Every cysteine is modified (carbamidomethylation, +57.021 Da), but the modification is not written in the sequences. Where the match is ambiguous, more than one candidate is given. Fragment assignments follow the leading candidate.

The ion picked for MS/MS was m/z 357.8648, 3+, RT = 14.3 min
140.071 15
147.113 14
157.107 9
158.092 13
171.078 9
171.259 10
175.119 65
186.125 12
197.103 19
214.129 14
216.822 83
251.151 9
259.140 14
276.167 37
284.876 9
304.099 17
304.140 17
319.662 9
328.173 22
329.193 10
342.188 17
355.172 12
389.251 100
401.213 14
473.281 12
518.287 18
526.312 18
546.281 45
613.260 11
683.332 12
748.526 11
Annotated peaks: 389.251 = y3; 175.119 = y1; 546.281 = b5; 276.167 = y2; 197.103 = b2-NH3; 518.287 = a5; 526.312 = y4; 342.188 = b3; 259.140 = y2-NH3; 214.129 = b2; 158.092 = y1-NH3; 683.332 = b6; 186.125 = y3-H2O^2+; 251.151 = HL internal; 157.107 = y1-H2O
Sequence: GRQFGHLTR
ID confidence: near certain, 99%
Other contenders: n/a
PTMs: none
Chemical formula: C46H74N18O12
Matched intensity: 59%
Cleavages seen: 6 of 8
Observed mass: 1070.573 Da
Stretches of unproven order: G1-R2, F4-G5

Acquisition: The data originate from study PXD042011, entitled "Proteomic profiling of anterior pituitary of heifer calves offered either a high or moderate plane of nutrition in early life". Source organism: Bos taurus. Sample details: material: anterior pituitary; time: 21 weeks of age. Digestion: trypsin. The instrument was Q Exactive HF, and the fragmentation method was HCD.